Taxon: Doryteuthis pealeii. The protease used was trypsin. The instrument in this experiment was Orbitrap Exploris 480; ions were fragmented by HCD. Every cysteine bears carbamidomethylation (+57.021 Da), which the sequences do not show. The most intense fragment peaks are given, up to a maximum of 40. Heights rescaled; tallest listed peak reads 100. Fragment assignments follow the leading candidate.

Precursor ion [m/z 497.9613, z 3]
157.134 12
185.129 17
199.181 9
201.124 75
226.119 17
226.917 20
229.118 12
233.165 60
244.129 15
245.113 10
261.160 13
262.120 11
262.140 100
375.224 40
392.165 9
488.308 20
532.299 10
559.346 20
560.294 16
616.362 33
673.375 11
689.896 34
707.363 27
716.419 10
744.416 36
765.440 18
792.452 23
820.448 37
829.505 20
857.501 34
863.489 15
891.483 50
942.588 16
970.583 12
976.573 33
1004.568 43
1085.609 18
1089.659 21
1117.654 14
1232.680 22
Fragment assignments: 262.140 (y2 +DK), 375.224 (y3 +L), 488.308 (y4 +L), 559.346 (y5 +A), 616.362 (y11(2+)), 689.896 (y12(2+) +F), 261.160 (b2 +IF), 820.448 (b7), 1004.568 (b9 +LA), 1117.654 (b10 +L), 244.129 (y2-H2O), 245.113 (y2-NH3), 233.165 (a2), 792.452 (a7), 976.573 (a9), 1089.659 (a10), 157.134 (internal LA-CO), 185.129 (internal LA), 201.124 (internal LD-CO), 229.118 (internal LD)
Peptide: IFFRAGQLALLDK (99%)
Modified residues: none; Molecular formula: C71H114N18O17; Calculated mass: 1490.8609 Da; Precursor mass error: +0.8 ppm; Matched intensity: 62%; Bond coverage: 7 of 12; Observed mass: 1490.862 Da; Order not shown by the fragments: F3-Q7, D12-K13